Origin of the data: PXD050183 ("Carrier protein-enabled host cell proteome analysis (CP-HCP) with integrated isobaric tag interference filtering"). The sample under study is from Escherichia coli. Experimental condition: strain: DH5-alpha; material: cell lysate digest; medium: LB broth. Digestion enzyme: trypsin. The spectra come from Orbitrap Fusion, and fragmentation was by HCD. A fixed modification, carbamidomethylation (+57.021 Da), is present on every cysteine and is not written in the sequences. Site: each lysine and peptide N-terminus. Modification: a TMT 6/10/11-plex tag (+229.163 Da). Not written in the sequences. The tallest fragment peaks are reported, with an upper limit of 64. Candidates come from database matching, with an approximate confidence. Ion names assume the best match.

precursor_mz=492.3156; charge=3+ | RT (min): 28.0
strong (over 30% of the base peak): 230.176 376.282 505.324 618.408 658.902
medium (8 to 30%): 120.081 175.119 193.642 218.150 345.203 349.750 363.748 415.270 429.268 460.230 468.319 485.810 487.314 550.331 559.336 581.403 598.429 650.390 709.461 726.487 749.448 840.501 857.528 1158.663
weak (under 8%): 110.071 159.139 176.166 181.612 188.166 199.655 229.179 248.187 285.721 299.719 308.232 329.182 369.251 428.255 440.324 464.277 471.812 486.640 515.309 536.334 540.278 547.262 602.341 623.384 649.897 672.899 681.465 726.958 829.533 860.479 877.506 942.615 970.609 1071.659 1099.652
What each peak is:
* 376.282 = y(1)
* 505.324 = y(2)
* 618.408 = y(3)
* 749.448 = y(4)
* 877.506 = y(5)
* 193.642 = b(1)^2
* 598.429 = b(3)
* 299.719 = b(3)^2
* 726.487 = b(4)
* 363.748 = b(4)^2
* 857.528 = b(5)
* 429.268 = b(5)^2
* 970.609 = b(6)
* 485.810 = b(6)^2
* 1099.652 = b(7)
* 550.331 = b(7)^2
* 487.314 = y(2)-H2O
* 860.479 = y(5)-NH3
* 1071.659 = y(7)-H2O
* 536.334 = y(7)-H2O^2
* 468.319 = b(2)-NH3
* 581.403 = b(3)-NH3
* 709.461 = b(4)-NH3
* 840.501 = b(5)-NH3
* 829.533 = a(5)
* 942.615 = a(6)
* 486.640 = prec-NH3^3
Sequence: RVLQMLEK (confident, 99%)
Modified residues: only the fixed ones; Molecular formula: C60[13C]8H121N15[15N]2O16S; Theoretical neutral mass: 1473.9107 Da; Intensity explained: 48%; Bond coverage: 6 of 7; Source protein: Chaperone protein HtpG (htpG, P0A6Z5); Taxon: Escherichia coli; Measured neutral mass: 1473.925 Da; Residues the ladder does not order: V2-L3